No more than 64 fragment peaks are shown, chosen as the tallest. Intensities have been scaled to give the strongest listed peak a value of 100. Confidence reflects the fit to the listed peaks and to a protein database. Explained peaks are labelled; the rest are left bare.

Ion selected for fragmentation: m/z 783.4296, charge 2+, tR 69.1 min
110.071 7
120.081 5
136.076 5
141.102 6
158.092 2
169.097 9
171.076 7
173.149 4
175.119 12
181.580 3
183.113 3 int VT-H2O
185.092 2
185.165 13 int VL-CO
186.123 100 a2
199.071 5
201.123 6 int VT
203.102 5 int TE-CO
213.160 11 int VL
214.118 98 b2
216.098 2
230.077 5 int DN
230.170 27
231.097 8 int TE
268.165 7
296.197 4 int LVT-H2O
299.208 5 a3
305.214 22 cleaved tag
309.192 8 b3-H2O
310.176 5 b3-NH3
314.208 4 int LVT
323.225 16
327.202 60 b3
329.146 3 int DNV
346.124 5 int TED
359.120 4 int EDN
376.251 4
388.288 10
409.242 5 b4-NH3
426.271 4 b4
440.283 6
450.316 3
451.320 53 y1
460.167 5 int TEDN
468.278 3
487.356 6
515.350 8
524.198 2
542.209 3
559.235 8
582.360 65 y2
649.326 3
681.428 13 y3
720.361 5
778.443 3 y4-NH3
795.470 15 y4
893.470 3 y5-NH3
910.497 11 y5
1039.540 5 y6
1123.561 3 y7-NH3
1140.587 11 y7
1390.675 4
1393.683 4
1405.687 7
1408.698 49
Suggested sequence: NVLVTEDNVMK(+304.21) - 0.99
Chemical formula: C61[13C]7H117N15[15N]2O22S
Matched intensity: 70%
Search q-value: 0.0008
Residues the ladder does not order: N1-V2

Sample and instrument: The specimen is from Mus musculus. Conditions of this sample: material: chondrocytes; extract: total protein (unenriched); fraction: 04. Proteolysis: trypsin. Recorded on Orbitrap Fusion Lumos.